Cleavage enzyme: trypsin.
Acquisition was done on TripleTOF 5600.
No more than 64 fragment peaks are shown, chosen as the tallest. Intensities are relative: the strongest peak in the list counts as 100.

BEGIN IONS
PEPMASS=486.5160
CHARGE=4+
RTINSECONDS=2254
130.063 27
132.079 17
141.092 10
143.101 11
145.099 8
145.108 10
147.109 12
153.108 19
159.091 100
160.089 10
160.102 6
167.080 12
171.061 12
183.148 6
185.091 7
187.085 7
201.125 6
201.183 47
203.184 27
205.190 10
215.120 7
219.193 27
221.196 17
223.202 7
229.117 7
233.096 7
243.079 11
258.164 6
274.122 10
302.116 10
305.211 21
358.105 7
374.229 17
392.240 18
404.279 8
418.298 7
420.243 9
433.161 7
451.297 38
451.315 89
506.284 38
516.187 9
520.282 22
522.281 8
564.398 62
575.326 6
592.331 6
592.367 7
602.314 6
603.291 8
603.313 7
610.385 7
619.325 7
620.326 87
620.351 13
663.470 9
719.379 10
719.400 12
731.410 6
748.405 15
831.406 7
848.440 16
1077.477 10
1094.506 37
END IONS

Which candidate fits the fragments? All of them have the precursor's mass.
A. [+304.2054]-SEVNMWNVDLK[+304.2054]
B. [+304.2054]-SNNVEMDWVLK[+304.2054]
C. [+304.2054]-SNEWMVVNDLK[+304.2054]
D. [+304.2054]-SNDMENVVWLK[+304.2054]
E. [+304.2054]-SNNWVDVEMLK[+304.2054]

[+304.2054]-SNNVEMDWVLK[+304.2054], candidate B. Series b and y, matched ions: 4 for A, 10 for B, 5 for C, 6 for D and 6 for E.

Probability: 99%
Ions assigned:
451.315 → y1
564.398 → y2
663.470 → y3
719.379 → y9++
392.240 → b1
506.284 → b2
620.326 → b3
719.400 → b4
848.440 → b5
1094.506 → b7
602.314 → b3-H2O
603.313 → b3-NH3
831.406 → b5-NH3
1077.477 → b7-NH3
592.331 → a3
229.117 → int(VE)
159.091 → imm W
305.211 → whole tag